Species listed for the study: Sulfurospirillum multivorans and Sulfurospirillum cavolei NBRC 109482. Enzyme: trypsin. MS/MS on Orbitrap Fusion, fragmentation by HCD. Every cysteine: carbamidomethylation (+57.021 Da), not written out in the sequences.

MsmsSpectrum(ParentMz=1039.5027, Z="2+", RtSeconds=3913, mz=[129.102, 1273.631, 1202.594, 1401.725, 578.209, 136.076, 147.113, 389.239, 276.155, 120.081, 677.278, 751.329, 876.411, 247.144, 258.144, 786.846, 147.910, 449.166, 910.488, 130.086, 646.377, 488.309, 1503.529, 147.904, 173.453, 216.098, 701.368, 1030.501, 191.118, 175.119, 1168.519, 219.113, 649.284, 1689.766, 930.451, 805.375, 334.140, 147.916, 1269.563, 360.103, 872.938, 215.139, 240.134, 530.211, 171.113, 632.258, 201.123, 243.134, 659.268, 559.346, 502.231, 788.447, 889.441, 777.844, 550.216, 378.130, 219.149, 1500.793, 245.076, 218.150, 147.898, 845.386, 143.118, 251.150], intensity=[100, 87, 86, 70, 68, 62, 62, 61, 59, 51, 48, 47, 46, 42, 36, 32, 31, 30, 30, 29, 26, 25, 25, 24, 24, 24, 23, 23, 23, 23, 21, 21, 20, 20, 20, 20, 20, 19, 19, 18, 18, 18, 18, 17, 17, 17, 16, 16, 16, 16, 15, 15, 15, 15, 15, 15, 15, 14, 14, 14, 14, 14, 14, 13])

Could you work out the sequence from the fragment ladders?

Neutral mass 2076.991 Da (precursor m/z 1039.5027, 2+).

The y series goes from the C-terminus, and its starting value is water plus a proton (19.018):
y1 147.113: +128.095 = K
y2 276.155: +129.042 = E
y3 389.239: +113.084 = L/I
y4 488.309: +99.070 = V
y5 559.346: +71.037 = A
y6 646.377: +87.031 = S
y8 910.488: +264.111 = a gap, perhaps T + Y
y10 1202.594: +292.106 = a gap, perhaps E + Y
y11 1273.631: +71.037 = A
y12 1401.725: +128.094 = K
y13 1500.793: +99.068 = V
Subtract the last y ion from the whole peptide (MH+): 577.21 = a gap that this step does not resolve

For the b series, read from the N-terminus and start from a proton (1.007):
b2 219.113: +218.106 = a gap, perhaps A + F
b3 334.140: +115.027 = D
b4 449.166: +115.026 = D
b5 578.209: +129.043 = E
b6 677.278: +99.069 = V
b7 805.375: +128.097 = K
b8 876.411: +71.036 = A
b10 1168.519: +292.108 = a gap, perhaps E + Y
b11 1269.563: +101.044 = T
b? 1689.766: +420.203 = a gap that this step does not resolve
What is left from the last b ion to MH+ less water: 370.22 = a gap that this step does not resolve

Across the two ladders, b 1269.563 to the complement of y 646.377: 163.07 = Y

Result: [gap 218.106]DDEVKA[gap 292.108]TYSAVLEK, incomplete where a mass is shown. L = Leu or Ile.

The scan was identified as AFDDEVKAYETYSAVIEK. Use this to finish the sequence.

AF accounts for the 218.106 gap (calc. 218.106).
YE accounts for the 292.108 gap (calc. 292.106).
Calculated mass 2076.989 Da; observed 2076.991 Da.

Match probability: 99%
Fragment ions: 120.081 imm. F, 129.102 y1-H2O, 130.086 y1-NH3, 136.076 imm. Y, 143.118 AV-CO internal, 147.113 y1, 171.113 AV internal, 191.118 a2, 215.139 IE-CO internal, 219.113 b2, 243.134 IE internal, 245.076 DE internal, 258.144 y2-H2O, 276.155 y2, 334.140 b3, 360.103 DDE internal, 378.130 FDD internal, 389.239 y3, 449.166 b4, 488.309 y4, 550.216 a5, 559.346 y5, 578.209 b5, 646.377 y6, 649.284 a6, 659.268 b6-H2O, 677.278 b6, 701.368 y12(2+), 751.329 b13-H2O(2+), 786.846 b14-H2O(2+), 805.375 b7, 845.386 b15(2+), 872.938 y15(2+), 876.411 b8, 910.488 y8, 930.451 y16(2+), 1030.501 precursor-H2O(2+), 1168.519 b10, 1202.594 y10, 1269.563 b11, 1273.631 y11, 1401.725 y12, 1500.793 y13, 1689.766 b15